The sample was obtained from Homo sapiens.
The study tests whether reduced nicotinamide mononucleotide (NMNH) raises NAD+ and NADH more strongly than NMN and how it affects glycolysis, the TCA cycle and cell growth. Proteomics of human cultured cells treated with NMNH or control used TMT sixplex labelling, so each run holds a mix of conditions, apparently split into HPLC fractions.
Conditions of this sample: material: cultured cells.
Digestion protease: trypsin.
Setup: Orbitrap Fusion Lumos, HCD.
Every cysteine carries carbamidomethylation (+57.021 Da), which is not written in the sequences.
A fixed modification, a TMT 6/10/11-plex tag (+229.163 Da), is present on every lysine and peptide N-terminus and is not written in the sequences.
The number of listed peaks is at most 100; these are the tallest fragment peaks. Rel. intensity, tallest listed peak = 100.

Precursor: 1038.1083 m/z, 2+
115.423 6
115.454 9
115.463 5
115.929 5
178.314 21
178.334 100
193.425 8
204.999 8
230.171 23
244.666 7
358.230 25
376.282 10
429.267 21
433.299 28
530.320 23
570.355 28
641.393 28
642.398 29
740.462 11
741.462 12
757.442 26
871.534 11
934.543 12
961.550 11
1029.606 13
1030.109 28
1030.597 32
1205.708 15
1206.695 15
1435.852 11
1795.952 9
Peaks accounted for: y1 (376.282), y2 (433.299), y3 (570.355), y4 (641.393), y5 (740.462), y7 (934.543), y10 (1205.708), b1 (358.230), b2 (429.267), b3 (530.320), b5 (757.442), y8-NH3 (1030.597), prec-NH3^2+ (1029.606), cleaved tag (230.171), prec-NH3^2+ iso1 (1030.109)
First choice: QATINIGTIGHVAHGK
Confidence in the match: confident
Molecular formula: C86[13C]8H157N25[15N]2O25
Calculated mass: 2074.2053 Da
Error: -1.6 ppm
Intensity explained: 55%
Bond coverage: 11 of 15
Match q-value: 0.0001
Observed mass: 2074.202 Da
Stretches of unproven order: I4-N5, G7-I9, G10-H11